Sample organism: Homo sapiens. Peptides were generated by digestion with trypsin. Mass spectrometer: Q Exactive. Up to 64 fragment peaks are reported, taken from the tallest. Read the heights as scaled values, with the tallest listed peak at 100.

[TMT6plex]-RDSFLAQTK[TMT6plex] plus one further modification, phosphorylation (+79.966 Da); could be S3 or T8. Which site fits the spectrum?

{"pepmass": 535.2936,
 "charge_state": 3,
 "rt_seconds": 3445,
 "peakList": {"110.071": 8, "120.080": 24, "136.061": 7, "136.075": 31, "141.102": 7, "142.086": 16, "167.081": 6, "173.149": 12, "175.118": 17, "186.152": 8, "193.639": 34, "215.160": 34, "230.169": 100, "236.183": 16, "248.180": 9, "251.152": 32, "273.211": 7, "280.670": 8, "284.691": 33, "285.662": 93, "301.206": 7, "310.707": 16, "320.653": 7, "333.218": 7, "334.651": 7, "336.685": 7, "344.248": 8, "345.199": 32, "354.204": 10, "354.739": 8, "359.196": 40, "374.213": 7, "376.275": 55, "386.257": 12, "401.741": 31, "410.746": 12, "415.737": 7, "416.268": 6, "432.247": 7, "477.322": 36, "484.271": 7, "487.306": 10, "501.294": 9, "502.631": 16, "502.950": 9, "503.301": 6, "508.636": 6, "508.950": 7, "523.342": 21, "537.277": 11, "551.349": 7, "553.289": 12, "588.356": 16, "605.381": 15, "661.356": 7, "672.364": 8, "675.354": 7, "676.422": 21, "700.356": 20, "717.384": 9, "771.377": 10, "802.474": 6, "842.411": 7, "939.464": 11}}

What is seen for y2 at 477.322, y3 at 605.381 and y4 at 676.422 fits S3 and does not fit T8. The site is S3, and the peptide is written [TMT6plex]-RDS[Phospho]FLAQTK[TMT6plex].

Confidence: firm, 99%
Interpreted peaks: y1 (376.275); y2 (477.322); y3 (605.381); y4 (676.422); b1²⁺ (193.639); b2 (501.294); b2²⁺ (251.152); b3²⁺ (334.651); y3-NH3 (588.356); y7-H3PO4²⁺ (503.301); b2-NH3 (484.271); b3-H3PO4²⁺ (285.662); b4-H3PO4 (717.384); b4-H3PO4²⁺ (359.196); b5-H3PO4²⁺ (415.737); precursor-H3PO4³⁺ (502.631); F immonium (120.080); tag ion (230.169)